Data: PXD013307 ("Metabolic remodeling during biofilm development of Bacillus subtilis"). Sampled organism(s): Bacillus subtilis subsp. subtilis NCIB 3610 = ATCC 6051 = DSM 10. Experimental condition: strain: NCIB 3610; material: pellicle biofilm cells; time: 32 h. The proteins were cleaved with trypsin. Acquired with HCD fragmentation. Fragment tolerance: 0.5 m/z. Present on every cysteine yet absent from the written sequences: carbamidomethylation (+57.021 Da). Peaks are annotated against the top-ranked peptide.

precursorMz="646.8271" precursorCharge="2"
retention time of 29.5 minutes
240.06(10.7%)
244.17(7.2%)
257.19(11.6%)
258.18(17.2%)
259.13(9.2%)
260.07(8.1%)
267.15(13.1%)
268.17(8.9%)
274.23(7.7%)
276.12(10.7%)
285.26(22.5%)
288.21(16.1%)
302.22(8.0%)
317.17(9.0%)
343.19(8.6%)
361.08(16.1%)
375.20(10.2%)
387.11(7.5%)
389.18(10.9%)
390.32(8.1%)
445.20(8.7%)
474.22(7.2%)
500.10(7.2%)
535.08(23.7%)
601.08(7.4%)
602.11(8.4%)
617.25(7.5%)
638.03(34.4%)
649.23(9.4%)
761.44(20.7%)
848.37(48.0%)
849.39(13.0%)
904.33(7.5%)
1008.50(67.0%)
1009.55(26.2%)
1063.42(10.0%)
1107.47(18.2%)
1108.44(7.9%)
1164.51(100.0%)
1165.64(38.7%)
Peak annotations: 375.20 y3; 535.08 y4; 761.44 y6; 848.37 y7; 1008.50 y8; 1107.47 y9; 1164.51 y10; 285.26 b3; 445.20 b4; 267.15 b3-H2O; 257.19 a3; 617.25 a6; 638.03 precursor-H2O++; 849.39 y7 M+1; 1009.55 y8 M+1; 1108.44 y9 M+1; 1165.64 y10 M+1
Sequences that fit: {"KGVCSILCAER": "confident"}
PTMs: only the fixed ones
Calculated monoisotopic mass: 1291.6377 Da
Intensity explained: 68%
Bonds covered: 7 of 10
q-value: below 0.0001
Protein: Sulfite reductase [NADPH] flavoprotein alpha-component (cysJ, O32214)
Species: Bacillus subtilis